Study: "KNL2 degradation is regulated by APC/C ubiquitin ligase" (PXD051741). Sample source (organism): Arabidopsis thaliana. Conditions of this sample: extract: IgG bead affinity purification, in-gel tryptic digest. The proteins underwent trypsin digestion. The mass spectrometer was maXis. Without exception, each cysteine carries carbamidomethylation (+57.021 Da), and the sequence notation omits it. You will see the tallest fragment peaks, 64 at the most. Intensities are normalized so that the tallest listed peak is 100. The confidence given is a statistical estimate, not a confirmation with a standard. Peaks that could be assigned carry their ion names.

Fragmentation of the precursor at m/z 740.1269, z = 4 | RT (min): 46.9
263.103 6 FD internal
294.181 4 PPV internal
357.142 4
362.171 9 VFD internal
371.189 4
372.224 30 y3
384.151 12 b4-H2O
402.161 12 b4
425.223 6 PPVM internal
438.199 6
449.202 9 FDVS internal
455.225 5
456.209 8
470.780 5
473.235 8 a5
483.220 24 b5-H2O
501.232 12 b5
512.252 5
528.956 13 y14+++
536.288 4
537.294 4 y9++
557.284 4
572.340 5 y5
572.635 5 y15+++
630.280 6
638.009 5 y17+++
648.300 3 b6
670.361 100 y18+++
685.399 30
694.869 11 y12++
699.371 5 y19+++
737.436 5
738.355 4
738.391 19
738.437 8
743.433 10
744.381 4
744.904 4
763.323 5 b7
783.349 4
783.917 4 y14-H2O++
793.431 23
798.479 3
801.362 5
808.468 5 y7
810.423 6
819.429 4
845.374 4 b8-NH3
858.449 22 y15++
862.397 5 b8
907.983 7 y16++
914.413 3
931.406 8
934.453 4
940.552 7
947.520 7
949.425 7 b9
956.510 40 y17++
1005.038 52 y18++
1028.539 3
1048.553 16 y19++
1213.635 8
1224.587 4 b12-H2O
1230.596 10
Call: GENTVFDVSPPVMPVSVEHQHVTVPQK
Confidence in the match: high
PTMs: none
Precursor error: +1.1 ppm
Share of listed intensity explained: 67%
Bonds covered: 15 of 26
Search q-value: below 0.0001
Neutral mass: 2956.478 Da